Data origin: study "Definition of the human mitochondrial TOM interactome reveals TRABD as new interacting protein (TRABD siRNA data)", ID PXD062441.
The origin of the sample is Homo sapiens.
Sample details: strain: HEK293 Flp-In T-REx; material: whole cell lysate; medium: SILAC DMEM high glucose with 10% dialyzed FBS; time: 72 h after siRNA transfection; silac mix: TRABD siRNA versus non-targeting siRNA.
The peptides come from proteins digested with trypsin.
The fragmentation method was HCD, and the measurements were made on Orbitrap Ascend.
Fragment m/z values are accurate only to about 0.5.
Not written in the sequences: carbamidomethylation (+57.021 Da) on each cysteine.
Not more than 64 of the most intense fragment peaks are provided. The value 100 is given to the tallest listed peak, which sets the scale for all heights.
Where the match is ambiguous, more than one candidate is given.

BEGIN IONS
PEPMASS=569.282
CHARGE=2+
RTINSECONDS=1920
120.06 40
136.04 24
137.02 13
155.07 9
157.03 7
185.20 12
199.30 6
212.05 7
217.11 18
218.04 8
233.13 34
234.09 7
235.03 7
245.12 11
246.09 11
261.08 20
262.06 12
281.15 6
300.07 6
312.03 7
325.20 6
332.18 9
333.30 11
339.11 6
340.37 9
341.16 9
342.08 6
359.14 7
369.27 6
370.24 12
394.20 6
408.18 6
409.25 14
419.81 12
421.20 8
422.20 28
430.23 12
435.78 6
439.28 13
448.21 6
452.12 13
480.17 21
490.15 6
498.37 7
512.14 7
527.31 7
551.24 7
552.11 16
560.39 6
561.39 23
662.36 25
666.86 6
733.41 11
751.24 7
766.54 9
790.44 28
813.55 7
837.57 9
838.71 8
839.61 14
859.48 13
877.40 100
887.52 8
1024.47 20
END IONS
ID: LFSGATMASSR[+10.0083]
Confidence in the match: 0.99
Mods: a heavy SILAC label on R11 | Intensity explained: 43% | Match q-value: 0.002 | Taxon: Homo sapiens | Precursor neutral mass: 1136.549 Da | Residues the ladder does not order: none
Fragment ions: 120.06 [imm(F)]; 185.20 [y1]; 233.13 [a2]; 261.08 [b2]; 281.15 [y5^2]; 359.14 [y3]; 430.23 [y4]; 439.28 [y9^2]; 561.39 [y5]; 662.36 [y6]; 733.41 [y7]; 790.44 [y8]; 859.48 [y9-18]; 877.40 [y9]; 1024.47 [y10]